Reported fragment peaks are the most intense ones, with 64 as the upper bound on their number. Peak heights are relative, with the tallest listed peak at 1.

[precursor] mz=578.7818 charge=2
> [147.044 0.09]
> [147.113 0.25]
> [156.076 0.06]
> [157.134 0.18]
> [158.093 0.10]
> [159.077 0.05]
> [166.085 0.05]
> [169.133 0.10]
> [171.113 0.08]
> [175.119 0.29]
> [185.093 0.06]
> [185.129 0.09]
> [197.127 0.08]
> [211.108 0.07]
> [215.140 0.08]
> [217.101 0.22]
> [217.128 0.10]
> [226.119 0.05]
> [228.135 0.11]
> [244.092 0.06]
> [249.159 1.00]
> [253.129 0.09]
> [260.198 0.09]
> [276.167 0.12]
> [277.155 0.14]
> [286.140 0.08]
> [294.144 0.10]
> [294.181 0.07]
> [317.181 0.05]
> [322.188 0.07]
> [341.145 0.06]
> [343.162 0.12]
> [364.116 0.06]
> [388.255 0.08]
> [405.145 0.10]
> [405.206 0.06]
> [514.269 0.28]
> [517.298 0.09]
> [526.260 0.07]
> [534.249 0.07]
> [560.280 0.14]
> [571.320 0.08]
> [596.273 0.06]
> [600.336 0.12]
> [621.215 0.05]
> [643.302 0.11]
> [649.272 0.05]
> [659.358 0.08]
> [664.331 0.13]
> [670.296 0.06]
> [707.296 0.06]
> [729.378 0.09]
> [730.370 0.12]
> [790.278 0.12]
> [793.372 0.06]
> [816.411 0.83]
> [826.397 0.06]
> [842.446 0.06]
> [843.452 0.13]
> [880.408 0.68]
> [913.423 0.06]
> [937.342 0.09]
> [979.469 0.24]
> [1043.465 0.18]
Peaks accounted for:
ion	m/z
y(1)+	147.113
a(2)+	249.159
y(2)+	260.198
b(2)+	277.155
internal SEM(+15.99)	364.116
y(3)+	388.255
internal M(+15.99)EQ	405.145
y(4)+	517.298
y(5)-CH4SO+	600.336
y(5)+	664.331
y(6)-CH4SO+	729.378
y(6)+	793.372
y(7)-CH4SO+	816.411
y(7)+	880.408
y(8)-CH4SO+	979.469
y(8)+	1043.465
Putative IDs: {"LYSEM(+15.99)EQLK": "99%"}
Calculated mass: 1155.5482 Da; Error: +0.8 ppm; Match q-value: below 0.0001; Protein's organism: Homo sapiens; Observed mass: 1155.549 Da; Order taken from the database: none

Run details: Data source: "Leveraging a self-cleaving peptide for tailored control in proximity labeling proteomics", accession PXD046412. The sample was obtained from Homo sapiens. Conditions of this sample: material: cells; extract: streptavidin pull-down of biotinylated proteins. Proteins were cut into peptides with trypsin. Data were collected on Q Exactive HF. Where isotope peaks gave a fragment's charge, it was converted to its singly charged m/z.